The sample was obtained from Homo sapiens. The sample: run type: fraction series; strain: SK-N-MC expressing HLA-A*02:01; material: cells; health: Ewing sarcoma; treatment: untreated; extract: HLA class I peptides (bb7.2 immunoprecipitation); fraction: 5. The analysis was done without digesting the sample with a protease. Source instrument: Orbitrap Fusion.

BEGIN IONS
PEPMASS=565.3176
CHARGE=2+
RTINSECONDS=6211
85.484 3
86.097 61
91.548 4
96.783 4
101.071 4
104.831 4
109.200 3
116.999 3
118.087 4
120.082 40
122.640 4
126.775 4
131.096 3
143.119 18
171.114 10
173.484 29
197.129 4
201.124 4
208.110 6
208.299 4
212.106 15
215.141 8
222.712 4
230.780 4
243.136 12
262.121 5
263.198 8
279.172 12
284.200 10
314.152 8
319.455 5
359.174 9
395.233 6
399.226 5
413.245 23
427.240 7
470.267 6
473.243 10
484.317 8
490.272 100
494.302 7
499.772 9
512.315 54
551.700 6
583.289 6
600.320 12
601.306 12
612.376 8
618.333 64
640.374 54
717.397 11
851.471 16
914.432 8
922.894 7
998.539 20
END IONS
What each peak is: 279.17 is y2 +FL | 490.27 is y4 +PN | 618.33 is y5 +Q | 717.40 is y6 +V | 171.11 is b2 +GL | 284.20 is b3 +L | 413.25 is b4 +E | 512.32 is b5 +V | 640.37 is b6 +Q | 851.47 is b8 +PN | 998.54 is b9 +F | 473.24 is y4-NH3 | 601.31 is y5-NH3 | 395.23 is b4-H2O | 494.30 is b5-H2O | 143.12 is a2 | 484.32 is a5 | 612.38 is a6 | 212.11 is internal-PN | 215.14 is internal-LE-CO | 243.14 is internal-LE | 262.12 is internal-NF | 359.17 is internal-PNF | 470.27 is internal-LEVQ | 86.10 is L/I immonium | 101.07 is Q immonium | 120.08 is F immonium
First choice: GLLEVQPNFL (99%)
PTMs: none | Calculated mass: 1128.6179 Da | Mass error: +2.4 ppm | Share of listed intensity explained: 78% | Species: Homo sapiens | Precursor neutral mass: 1128.621 Da